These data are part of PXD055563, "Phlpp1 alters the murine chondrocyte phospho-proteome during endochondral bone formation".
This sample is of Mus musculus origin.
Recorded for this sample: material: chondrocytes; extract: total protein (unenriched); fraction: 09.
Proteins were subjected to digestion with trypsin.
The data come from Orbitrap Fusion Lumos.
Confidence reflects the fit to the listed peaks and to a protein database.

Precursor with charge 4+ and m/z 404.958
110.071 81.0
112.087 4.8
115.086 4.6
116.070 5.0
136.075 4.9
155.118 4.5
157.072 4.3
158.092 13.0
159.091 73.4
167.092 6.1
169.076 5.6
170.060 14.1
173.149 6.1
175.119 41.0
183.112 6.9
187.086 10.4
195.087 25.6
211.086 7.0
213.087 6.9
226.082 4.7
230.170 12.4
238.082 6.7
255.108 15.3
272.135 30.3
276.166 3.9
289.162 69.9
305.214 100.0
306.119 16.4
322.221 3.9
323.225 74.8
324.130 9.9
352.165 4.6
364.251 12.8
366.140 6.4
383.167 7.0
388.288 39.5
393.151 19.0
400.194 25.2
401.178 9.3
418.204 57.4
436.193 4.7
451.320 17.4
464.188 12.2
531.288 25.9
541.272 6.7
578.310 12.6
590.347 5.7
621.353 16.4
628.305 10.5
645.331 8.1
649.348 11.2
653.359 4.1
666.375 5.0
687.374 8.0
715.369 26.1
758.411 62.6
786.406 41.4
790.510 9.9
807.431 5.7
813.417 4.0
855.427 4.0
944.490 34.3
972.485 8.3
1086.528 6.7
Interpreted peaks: 305.214 = intact tag, 110.071 = Imm-H, 159.091 = Imm-W, 289.162 = y2, 758.411 = a5, 418.204 = y3, 786.406 = b5, 175.119 = y1, 944.490 = a6, 272.135 = y2-NH3, 715.369 = b4, 531.288 = y4, 400.194 = y3-H2O, 158.092 = y1-NH3, 628.305 = y5-NH3, 401.178 = y3-NH3, 972.485 = b6, 645.331 = y5, 687.374 = a4, 1086.528 = b7, 112.087 = Imm-R-NH3
Proposed peptides:
* [TMTpro]-HGESAWNLENR (confidence 99%)
Calculated monoisotopic mass: 1615.8028 Da
Matched intensity: 61%
From protein: Phosphoglycerate mutase 1 (Pgam1, Q9DBJ1)
Protein positions: 11-21
Measured neutral mass: 1615.803 Da
Stretches of unproven order: H1-S4